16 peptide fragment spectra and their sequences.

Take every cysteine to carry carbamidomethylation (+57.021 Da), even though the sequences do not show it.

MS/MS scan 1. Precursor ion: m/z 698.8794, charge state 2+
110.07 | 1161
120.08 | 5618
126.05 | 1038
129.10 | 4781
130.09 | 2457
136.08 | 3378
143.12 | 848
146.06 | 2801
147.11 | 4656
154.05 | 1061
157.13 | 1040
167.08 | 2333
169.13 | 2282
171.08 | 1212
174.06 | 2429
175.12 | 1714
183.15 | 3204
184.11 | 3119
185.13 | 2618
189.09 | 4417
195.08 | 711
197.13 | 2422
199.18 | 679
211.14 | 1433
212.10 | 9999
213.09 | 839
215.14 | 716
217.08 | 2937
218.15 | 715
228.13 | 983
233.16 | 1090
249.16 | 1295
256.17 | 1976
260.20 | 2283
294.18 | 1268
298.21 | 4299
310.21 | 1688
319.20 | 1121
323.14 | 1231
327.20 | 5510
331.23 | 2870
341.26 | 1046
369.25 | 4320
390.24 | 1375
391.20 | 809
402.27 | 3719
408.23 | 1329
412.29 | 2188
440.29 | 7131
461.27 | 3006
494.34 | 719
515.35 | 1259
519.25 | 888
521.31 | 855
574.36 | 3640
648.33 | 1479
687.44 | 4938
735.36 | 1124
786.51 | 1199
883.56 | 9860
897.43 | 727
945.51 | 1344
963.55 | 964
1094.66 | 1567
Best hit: (ac)-MEPNPVIIAATAK [firm]
Cleavages seen: 11 of 12 | Order not shown by the fragments: P3-N4
Fragment ions:
129.10 y1-H2O
130.09 y1-NH3
146.06 a1
147.11 y1
174.06 b1
218.15 y2
256.17 int IAA
298.21 int IIA
310.21 int PVI
319.20 y3
369.25 int IIAA
390.24 y4
408.23 int PNPV
461.27 y5
494.34 int PVIIA
521.31 int PNPVI
574.36 y6
687.44 y7
786.51 y8
883.56 y9
1094.66 y11

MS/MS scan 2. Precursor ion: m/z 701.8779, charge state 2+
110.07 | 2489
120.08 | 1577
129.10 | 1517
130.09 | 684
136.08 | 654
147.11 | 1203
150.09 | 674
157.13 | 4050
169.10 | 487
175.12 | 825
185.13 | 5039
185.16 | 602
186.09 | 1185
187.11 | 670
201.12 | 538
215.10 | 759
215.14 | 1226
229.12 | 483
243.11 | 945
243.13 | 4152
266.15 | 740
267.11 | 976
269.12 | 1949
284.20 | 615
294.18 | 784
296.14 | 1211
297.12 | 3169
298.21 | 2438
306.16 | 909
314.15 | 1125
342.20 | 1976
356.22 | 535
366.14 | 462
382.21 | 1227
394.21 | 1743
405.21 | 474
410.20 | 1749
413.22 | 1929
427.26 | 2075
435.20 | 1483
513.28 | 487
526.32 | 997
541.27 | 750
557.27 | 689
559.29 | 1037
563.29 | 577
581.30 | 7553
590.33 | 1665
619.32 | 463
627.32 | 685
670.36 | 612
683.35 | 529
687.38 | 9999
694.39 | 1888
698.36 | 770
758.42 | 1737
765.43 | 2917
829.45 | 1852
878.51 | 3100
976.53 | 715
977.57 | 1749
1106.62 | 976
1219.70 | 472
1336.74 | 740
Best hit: QGGALFAAPPAQFK [firm]
Cleavages seen: 10 of 13 | Order not shown by the fragments: Q1-G2, P10-Q12
Fragment ions:
120.08 imm F
129.10 y1-H2O
130.09 y1-NH3
147.11 y1
186.09 b2
243.11 b3
266.15 int APP
294.18 y2
296.14 b4-H2O
297.12 b4-NH3
314.15 b4
394.21 int PPAQ
405.21 y3-NH3
410.20 b5-NH3
541.27 int PPAQF
557.27 b6-NH3
590.33 y5
627.32 b7-H2O
687.38 y6
698.36 b8-H2O
758.42 y7
829.45 y8
976.53 y9

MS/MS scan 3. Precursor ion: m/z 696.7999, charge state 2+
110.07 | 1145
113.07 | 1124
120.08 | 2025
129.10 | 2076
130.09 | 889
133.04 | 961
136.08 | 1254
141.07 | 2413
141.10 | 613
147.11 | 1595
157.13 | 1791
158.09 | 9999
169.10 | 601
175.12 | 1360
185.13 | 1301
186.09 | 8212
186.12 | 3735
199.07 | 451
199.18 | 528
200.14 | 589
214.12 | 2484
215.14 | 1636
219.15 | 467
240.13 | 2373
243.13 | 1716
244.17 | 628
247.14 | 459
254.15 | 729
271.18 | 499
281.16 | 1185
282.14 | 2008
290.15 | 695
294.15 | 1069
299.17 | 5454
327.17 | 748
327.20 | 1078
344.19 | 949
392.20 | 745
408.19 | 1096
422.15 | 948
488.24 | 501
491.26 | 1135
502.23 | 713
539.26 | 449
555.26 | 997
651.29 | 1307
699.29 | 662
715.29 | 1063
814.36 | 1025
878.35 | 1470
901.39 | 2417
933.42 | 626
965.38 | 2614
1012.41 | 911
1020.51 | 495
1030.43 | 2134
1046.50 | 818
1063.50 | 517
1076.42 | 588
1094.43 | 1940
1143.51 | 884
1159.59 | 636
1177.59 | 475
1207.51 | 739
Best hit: NALESYCFNM(ox)K [firm]
Cleavages seen: 9 of 10 | Order not shown by the fragments: N1-A2
Fragment ions:
120.08 imm F
129.10 y1-H2O
130.09 y1-NH3
133.04 imm C(cam)
136.08 imm Y
147.11 y1
157.13 int AL-CO
158.09 a2
185.13 int AL
186.09 b2
215.14 int LE-CO
243.13 int LE
271.18 a3
281.16 b3-H2O
282.14 b3-NH3
294.15 y2
299.17 b3
344.19 y3-CH4SO
408.19 y3
422.15 int CFN
491.26 y4-CH4SO
555.26 y4
651.29 y5-CH4SO
715.29 y5
814.36 y6-CH4SO
878.35 y6
901.39 y7-CH4SO
965.38 y7
1030.43 y8-CH4SO
1076.42 y8-H2O
1094.43 y8
1143.51 y9-CH4SO
1207.51 y9

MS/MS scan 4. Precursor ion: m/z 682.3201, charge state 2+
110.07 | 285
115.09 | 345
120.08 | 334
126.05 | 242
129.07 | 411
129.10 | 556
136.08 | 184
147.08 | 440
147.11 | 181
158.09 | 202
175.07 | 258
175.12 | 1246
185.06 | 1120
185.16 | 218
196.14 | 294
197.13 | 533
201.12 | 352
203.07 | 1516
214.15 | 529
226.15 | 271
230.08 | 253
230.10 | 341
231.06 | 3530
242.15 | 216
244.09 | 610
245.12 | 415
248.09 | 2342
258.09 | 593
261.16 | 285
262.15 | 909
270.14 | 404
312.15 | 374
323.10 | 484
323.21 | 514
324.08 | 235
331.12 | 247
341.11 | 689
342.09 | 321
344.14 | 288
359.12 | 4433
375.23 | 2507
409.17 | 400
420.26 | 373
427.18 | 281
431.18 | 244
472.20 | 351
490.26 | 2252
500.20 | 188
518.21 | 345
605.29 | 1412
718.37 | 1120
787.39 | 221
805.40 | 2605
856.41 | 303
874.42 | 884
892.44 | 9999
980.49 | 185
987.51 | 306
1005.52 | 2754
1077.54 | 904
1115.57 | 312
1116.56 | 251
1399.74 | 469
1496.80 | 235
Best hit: DDQISSLDDISR [firm]
Cleavages seen: 10 of 11 | Order not shown by the fragments: none
Fragment ions:
147.08 int SS-CO
158.09 y1-NH3
175.07 int SS
175.12 y1
201.12 int IS
203.07 a2
214.15 int QI-CO
231.06 b2
242.15 int QI
244.09 int DQ
245.12 y2-NH3
262.15 y2
331.12 a3
341.11 b3-H2O
342.09 b3-NH3
344.14 int LDD
359.12 b3
375.23 y3
431.18 int SLDD
472.20 b4
490.26 y4
605.29 y5
718.37 y6
787.39 y7-H2O
805.40 y7
874.42 y8-H2O
892.44 y8
987.51 y9-H2O
1005.52 y9
1115.57 y10-H2O
1116.56 y10-NH3

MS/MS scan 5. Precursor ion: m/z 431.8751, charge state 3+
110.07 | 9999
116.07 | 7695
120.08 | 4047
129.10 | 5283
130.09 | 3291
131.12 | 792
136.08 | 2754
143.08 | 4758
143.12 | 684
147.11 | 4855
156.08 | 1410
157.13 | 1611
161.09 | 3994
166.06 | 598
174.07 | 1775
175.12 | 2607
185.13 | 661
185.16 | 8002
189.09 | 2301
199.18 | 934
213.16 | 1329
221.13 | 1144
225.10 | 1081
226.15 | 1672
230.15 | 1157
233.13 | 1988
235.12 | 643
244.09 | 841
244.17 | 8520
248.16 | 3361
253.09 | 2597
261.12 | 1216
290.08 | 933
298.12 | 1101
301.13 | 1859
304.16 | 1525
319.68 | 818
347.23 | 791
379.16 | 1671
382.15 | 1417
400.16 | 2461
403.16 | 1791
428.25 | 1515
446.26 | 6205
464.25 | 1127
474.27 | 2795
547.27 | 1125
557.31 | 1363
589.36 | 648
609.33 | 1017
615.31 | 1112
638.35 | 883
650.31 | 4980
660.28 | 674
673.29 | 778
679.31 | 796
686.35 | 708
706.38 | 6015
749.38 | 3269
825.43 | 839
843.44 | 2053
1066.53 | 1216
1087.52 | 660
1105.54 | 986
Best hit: STFDHPYPTTK [firm]
Cleavages seen: 7 of 10 | Order not shown by the fragments: S1-T2, F3-D4, P8-T9
Fragment ions:
110.07 imm H
116.07 y2-NH3++
120.08 imm F
129.10 y1-H2O
130.09 y1-NH3
136.08 imm Y
147.11 y1
161.09 a2
189.09 b2
225.10 int DH-CO
230.15 y2-H2O
233.13 int PY-CO
235.12 int HP
248.16 y2
253.09 int DH
261.12 int PY
400.16 int FDH
428.25 y4-H2O
446.26 y4
609.33 y5
706.38 y6
825.43 y7-H2O
843.44 y7
1087.52 y9-H2O
1105.54 y9

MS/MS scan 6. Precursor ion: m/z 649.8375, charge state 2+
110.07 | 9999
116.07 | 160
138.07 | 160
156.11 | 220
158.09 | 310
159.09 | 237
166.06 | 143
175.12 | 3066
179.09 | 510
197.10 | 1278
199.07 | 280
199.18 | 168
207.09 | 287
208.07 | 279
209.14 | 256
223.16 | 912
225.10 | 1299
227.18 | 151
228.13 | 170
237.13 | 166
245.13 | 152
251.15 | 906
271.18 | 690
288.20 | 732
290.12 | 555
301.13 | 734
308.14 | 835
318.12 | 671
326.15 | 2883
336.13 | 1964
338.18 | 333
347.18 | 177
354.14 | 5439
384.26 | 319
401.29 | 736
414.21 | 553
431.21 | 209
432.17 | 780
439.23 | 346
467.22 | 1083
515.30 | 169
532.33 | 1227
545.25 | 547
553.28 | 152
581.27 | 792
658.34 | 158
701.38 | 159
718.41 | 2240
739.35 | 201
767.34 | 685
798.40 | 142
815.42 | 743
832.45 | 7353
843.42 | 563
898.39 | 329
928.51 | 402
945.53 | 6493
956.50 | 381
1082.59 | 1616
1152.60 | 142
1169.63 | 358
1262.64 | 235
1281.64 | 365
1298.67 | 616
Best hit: (ac)-SSHLNWMIIR [firm]
Cleavages seen: 9 of 9 | Order not shown by the fragments: none
Fragment ions:
110.07 imm H
158.09 y1-NH3
159.09 imm W
175.12 y1
197.10 int SH-CO
199.07 b2-H2O
199.18 int II-CO
207.09 int SH-H2O
223.16 int HL-CO
225.10 int SH
227.18 int II
228.13 int LN
245.13 int MI
251.15 int HL
271.18 y2-NH3
288.20 y2
301.13 int NW
326.15 a3
336.13 b3-H2O
338.18 int SHL
354.14 b3
384.26 y3-NH3
401.29 y3
414.21 int LNW
431.21 int WMI
432.17 int NWM
439.23 a4
467.22 b4
515.30 y4-NH3
532.33 y4
545.25 int LNWM
553.28 a5
581.27 b5
701.38 y5-NH3
718.41 y5
739.35 a6
767.34 b6
815.42 y6-NH3
832.45 y6
898.39 b7
928.51 y7-NH3
945.53 y7
1082.59 y8
1152.60 y9-NH3
1169.63 y9
1298.67 prec

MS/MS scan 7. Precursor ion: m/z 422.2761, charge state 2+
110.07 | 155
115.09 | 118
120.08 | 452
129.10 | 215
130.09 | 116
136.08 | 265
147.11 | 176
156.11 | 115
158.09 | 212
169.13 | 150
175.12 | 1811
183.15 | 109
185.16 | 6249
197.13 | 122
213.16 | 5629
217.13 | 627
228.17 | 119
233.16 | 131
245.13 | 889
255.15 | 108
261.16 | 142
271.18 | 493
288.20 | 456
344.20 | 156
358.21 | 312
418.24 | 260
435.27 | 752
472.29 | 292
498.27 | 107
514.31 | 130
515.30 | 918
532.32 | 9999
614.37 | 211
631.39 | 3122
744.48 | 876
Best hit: VLVPFLR [firm]
Cleavages seen: 6 of 6 | Order not shown by the fragments: none
Fragment ions:
120.08 imm F
158.09 y1-NH3
169.13 int VP-CO
175.12 y1
185.16 a2
197.13 int VP
213.16 b2
217.13 int PF-CO
233.16 int FL-CO
245.13 int PF
261.16 int FL
271.18 y2-NH3
288.20 y2
344.20 int VPF
358.21 int PFL
418.24 y3-NH3
435.27 y3
514.31 y4-H2O
515.30 y4-NH3
532.32 y4
614.37 y5-NH3
631.39 y5
744.48 y6

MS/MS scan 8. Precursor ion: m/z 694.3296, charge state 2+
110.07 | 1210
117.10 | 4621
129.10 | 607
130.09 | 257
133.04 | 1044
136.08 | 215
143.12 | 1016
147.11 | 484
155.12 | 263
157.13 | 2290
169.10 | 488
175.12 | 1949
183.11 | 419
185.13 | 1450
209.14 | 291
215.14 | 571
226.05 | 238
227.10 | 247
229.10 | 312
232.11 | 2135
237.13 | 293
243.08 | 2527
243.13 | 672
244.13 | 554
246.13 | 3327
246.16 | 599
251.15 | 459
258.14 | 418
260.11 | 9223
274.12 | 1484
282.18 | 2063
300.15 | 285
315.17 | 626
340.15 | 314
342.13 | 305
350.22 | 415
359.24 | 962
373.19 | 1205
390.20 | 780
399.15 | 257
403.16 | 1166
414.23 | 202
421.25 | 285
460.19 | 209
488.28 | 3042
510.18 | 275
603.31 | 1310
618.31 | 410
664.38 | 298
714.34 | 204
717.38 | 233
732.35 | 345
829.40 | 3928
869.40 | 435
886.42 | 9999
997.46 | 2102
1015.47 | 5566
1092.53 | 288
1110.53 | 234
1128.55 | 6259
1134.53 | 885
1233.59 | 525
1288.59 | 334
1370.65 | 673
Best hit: VCLEGPEDELAR [firm]
Cleavages seen: 11 of 11 | Order not shown by the fragments: none
Fragment ions:
133.04 imm C(cam)
157.13 int LA-CO
175.12 y1
185.13 int LA
215.14 int LE-CO
227.10 int PE
232.11 a2
243.13 int LE
246.13 int CL-CO
246.16 y2
260.11 b2
274.12 int CL
300.15 int LEG
342.13 int PED
359.24 y3
373.19 b3
399.15 int GPED
403.16 int CLE
460.19 int CLEG
488.28 y4
603.31 y5
714.34 y6-H2O
732.35 y6
829.40 y7
869.40 y8-NH3
886.42 y8
997.46 y9-H2O
1015.47 y9
1110.53 y10-H2O
1128.55 y10
1288.59 y11

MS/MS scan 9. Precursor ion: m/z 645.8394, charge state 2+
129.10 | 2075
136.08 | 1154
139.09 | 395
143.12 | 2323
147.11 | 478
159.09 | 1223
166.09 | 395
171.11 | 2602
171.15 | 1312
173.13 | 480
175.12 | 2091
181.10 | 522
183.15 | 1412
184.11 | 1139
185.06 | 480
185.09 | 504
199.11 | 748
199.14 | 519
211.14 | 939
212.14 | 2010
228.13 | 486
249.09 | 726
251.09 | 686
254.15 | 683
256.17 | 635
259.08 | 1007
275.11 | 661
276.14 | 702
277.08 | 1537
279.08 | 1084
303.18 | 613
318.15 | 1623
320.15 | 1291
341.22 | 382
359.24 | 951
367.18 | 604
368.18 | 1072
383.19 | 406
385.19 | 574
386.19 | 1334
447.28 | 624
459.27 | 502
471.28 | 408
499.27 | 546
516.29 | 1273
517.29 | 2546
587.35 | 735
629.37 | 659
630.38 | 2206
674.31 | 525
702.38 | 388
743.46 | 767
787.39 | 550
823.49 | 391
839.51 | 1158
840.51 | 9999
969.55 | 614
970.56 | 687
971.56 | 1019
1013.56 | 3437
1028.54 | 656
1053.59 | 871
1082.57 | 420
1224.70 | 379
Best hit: VVGALLTADEM(ox)R [good]
Cleavages seen: 3 of 11 | Order not shown by the fragments: A4-M11
Fragment ions:
171.15 a2
175.12 y1
199.14 b2
256.17 b3
674.31 y6-CH4SO
787.39 y7-CH4SO
1028.54 y10-CH4SO

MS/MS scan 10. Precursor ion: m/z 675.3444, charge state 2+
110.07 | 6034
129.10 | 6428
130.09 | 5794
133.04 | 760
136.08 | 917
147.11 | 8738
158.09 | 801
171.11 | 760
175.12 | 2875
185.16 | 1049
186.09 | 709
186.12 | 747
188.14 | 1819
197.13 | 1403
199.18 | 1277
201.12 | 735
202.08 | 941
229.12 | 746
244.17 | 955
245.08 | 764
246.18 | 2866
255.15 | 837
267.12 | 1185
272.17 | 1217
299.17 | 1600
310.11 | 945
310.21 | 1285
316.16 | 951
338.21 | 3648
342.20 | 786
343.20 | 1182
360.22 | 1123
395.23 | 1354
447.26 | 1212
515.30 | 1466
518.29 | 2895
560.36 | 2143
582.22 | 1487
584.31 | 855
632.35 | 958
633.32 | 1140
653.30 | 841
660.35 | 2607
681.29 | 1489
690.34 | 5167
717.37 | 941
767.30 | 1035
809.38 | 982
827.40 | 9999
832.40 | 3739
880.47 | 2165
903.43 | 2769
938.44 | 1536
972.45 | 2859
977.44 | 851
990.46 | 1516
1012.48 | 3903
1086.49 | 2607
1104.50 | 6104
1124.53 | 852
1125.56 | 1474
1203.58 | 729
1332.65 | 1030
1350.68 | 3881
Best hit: (pyro)-QIIGQHGDASNVK [firm]
Cleavages seen: 11 of 12 | Order not shown by the fragments: Q1-I2
Fragment ions:
110.07 imm H
129.10 y1-H2O
130.09 y1-NH3
147.11 y1
158.09 int GQ-CO
171.11 int IG
186.09 int GQ
197.13 a2
202.08 int SN
246.18 y2
299.17 int IGQ
310.11 int HGD
310.21 a3
338.21 b3
343.20 y3-NH3
360.22 y3
395.23 b4
447.26 y4
518.29 y5
632.35 a6
633.32 y6
660.35 b6
690.34 y7
717.37 b7
827.40 y8
832.40 b8
903.43 b9
938.44 y9-NH3
972.45 b10-H2O
990.46 b10
1012.48 y10
1086.49 b11-H2O
1104.50 b11
1125.56 y11
1203.58 b12

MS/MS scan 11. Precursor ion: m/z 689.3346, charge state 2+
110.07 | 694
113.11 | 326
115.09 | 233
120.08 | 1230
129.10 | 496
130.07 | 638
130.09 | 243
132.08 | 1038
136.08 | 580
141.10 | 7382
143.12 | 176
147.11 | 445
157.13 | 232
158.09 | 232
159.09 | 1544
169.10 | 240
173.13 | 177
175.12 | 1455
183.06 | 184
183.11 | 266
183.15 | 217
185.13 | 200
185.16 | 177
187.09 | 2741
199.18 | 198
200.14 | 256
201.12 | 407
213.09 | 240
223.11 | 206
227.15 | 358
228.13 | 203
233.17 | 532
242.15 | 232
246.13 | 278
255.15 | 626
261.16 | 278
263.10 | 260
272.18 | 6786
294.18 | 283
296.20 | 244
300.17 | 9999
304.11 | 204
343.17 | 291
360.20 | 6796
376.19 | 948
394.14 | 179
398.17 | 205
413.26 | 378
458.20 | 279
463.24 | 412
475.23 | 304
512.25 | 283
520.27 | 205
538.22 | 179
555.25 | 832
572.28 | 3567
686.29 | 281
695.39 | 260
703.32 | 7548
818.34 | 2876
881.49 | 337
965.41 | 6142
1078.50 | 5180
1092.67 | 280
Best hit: LWIFDMPDGGAR [firm]
Cleavages seen: 8 of 11 | Order not shown by the fragments: L1-W2, G9-A11
Fragment ions:
120.08 imm F
158.09 y1-NH3
159.09 imm W
175.12 y1
213.09 int PD
233.17 int IF-CO
261.16 int IF
263.10 int FD
272.18 a2
300.17 b2
343.17 y4-NH3
360.20 y4
376.19 int IFD
394.14 int FDM
398.17 int PDGGA
413.26 b3
458.20 y5-NH3
475.23 y5
555.25 y6-NH3
572.28 y6
686.29 y7-NH3
703.32 y7
818.34 y8
965.41 y9
1078.50 y10

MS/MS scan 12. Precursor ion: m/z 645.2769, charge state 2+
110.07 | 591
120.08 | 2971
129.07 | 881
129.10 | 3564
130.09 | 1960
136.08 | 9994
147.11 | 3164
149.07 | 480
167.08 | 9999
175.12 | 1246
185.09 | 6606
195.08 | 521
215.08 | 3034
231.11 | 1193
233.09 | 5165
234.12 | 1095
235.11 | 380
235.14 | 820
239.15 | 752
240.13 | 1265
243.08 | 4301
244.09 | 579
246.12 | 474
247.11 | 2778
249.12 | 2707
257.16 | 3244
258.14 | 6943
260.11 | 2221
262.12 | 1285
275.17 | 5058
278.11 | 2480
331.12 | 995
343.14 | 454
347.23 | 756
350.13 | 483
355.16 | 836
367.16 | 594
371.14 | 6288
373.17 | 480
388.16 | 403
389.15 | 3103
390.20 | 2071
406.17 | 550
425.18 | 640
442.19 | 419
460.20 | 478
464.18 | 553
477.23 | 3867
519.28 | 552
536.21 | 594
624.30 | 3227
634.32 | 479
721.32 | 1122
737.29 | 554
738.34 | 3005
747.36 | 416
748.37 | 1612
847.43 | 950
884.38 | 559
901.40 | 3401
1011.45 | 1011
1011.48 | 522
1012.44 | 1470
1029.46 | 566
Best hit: EMQYNFSDQK [firm]
Cleavages seen: 8 of 9 | Order not shown by the fragments: E1-M2
Fragment ions:
120.08 imm F
129.10 y1-H2O
130.09 y1-NH3
136.08 imm Y
147.11 y1
233.09 a2
234.12 int NF-CO
235.11 int FS
243.08 b2-H2O
244.09 int DQ
257.16 y2-H2O
258.14 y2-NH3
260.11 int MQ
262.12 int NF
275.17 y2
278.11 int YN
331.12 int SDQ
350.13 int FSD
371.14 b3-H2O
373.17 y3-NH3
389.15 b3
390.20 y3
406.17 int QYN
425.18 int YNF
442.19 y7-H2O++
460.20 y4-NH3
464.18 int NFSD
477.23 y4
624.30 y5
721.32 y6-NH3
738.34 y6
884.38 y7-NH3
901.40 y7
1011.45 y8-H2O
1012.44 y8-NH3
1029.46 y8

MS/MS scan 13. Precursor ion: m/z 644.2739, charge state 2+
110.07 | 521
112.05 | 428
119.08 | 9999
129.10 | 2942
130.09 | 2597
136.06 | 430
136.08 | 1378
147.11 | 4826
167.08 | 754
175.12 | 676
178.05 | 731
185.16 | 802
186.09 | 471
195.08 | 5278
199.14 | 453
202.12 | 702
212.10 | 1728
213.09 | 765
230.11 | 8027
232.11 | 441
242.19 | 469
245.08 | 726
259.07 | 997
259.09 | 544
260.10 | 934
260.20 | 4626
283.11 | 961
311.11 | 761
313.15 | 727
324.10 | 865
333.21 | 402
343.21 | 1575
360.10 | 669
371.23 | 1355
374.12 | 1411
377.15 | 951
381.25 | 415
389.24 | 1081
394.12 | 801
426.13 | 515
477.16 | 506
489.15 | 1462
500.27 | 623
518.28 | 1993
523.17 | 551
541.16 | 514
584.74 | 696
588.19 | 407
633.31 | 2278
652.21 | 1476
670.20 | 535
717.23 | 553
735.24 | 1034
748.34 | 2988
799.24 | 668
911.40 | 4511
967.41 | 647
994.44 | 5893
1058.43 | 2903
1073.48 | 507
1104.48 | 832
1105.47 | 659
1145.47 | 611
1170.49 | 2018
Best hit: TQM(ox)YDDEEIK [firm]
Cleavages seen: 8 of 9 | Order not shown by the fragments: T1-Q2
Fragment ions:
129.10 y1-H2O
130.09 y1-NH3
136.08 imm Y
147.11 y1
202.12 a2
212.10 b2-H2O
213.09 b2-NH3
230.11 b2
242.19 y2-H2O
245.08 int DE
259.09 int EE
260.20 y2
283.11 int M(ox)Y-CO
311.11 int M(ox)Y
313.15 b3-CH4SO
360.10 int DDE
371.23 y3-H2O
374.12 int DEE
377.15 b3
389.24 y3
394.12 int YDD
426.13 int M(ox)YD
489.15 int DDEE
500.27 y4-H2O
518.28 y4
523.17 int YDDE
541.16 int M(ox)YDD
584.74 y9-H2O++
633.31 y5
748.34 y6
911.40 y7
994.44 y8-CH4SO
1058.43 y8

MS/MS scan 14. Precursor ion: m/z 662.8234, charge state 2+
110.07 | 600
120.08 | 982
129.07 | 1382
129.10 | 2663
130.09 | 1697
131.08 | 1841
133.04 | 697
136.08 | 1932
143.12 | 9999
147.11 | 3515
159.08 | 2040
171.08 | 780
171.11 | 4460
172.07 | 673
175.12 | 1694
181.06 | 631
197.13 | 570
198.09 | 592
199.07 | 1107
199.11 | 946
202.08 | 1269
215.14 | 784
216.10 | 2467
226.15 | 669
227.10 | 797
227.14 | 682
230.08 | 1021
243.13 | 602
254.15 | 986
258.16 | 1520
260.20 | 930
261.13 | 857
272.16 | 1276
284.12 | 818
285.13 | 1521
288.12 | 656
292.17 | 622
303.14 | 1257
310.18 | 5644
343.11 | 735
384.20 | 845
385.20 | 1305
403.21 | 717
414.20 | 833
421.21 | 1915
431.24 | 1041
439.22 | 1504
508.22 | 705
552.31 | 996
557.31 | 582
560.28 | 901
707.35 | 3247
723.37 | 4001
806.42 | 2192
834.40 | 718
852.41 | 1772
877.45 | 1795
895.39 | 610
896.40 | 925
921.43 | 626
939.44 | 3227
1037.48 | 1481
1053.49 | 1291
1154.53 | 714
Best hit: GLTNSEGNLEYK [firm]
Cleavages seen: 9 of 11 | Order not shown by the fragments: G1-L2, G7-N8
Fragment ions:
129.10 y1-H2O
130.09 y1-NH3
136.08 imm Y
143.12 a2
147.11 y1
171.11 b2
172.07 int GN
197.13 int LT-H2O
198.09 int TN-H2O
202.08 int NS
215.14 int LT
216.10 int TN
243.13 int LE
254.15 b3-H2O
272.16 b3
292.17 y2-H2O
310.18 y2
421.21 y3-H2O
439.22 y3
552.31 y4
723.37 y6
834.40 y7-H2O
852.41 y7
921.43 y8-H2O
939.44 y8
1053.49 y9
1154.53 y10

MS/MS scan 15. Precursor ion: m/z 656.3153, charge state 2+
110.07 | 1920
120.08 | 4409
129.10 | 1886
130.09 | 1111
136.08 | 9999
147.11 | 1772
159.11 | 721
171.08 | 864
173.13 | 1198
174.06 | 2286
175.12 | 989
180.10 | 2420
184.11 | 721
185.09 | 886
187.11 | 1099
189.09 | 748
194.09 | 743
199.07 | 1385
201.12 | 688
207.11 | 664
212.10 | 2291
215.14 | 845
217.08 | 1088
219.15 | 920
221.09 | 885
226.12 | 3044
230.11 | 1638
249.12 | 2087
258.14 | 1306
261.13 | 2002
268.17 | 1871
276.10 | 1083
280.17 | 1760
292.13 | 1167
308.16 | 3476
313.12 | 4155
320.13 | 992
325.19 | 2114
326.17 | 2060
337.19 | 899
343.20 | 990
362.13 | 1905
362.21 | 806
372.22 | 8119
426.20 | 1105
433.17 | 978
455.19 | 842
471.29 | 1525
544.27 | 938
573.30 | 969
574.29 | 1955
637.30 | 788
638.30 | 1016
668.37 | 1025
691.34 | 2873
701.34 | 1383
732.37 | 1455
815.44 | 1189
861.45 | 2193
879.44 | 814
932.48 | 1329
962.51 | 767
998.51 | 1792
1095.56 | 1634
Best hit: ESYAGIFGDPQK [firm]
Cleavages seen: 7 of 11 | Order not shown by the fragments: E1-S2, G5-I6, G8-D9, P10-Q11
Fragment ions:
120.08 imm F
129.10 y1-H2O
130.09 y1-NH3
136.08 imm Y
147.11 y1
189.09 a2
199.07 b2-H2O
217.08 b2
258.14 y2-NH3
292.13 int YAG
320.13 int FGD
362.13 b3-H2O
372.22 y3
433.17 b4-H2O
544.27 y5
691.34 y6
861.45 y8
932.48 y9
1095.56 y10

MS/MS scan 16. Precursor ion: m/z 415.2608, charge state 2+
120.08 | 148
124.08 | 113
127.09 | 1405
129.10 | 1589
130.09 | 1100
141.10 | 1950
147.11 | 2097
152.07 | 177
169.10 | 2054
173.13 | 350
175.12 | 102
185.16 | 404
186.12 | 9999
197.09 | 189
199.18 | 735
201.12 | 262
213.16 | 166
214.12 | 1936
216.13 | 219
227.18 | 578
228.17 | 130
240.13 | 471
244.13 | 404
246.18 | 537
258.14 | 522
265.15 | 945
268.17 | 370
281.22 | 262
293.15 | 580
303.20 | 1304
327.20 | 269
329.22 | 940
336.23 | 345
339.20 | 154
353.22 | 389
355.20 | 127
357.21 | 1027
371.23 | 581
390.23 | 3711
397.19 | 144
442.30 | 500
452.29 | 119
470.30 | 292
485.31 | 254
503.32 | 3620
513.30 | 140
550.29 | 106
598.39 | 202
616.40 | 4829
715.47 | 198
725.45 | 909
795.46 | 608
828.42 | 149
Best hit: NVILSGVK [firm]
Cleavages seen: 7 of 7 | Order not shown by the fragments: none
Fragment ions:
129.10 y1-H2O
130.09 y1-NH3
147.11 y1
173.13 int LS-CO
185.16 int VI-CO
186.12 a2
197.09 b2-NH3
199.18 int IL-CO
201.12 int LS
213.16 int VI
214.12 b2
227.18 int IL
228.17 y2-H2O
240.13 int LSG-H2O
244.13 int SGV
246.18 y2
258.14 int LSG
303.20 y3
327.20 b3
357.21 int LSGV
371.23 int ILSG
390.23 y4
485.31 y5-H2O
503.32 y5
598.39 y6-H2O
616.40 y6
715.47 y7

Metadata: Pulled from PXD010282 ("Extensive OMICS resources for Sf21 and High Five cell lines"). Species in the dataset: Spodoptera frugiperda and Trichoplusia ni. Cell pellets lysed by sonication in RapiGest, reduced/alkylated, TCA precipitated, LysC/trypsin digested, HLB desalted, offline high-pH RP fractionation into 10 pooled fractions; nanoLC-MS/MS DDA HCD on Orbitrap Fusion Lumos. Proteins were proteolysed with trypsin. The peak lists were processed by MaxQuant, which moves fragments of known charge to their 1+ m/z.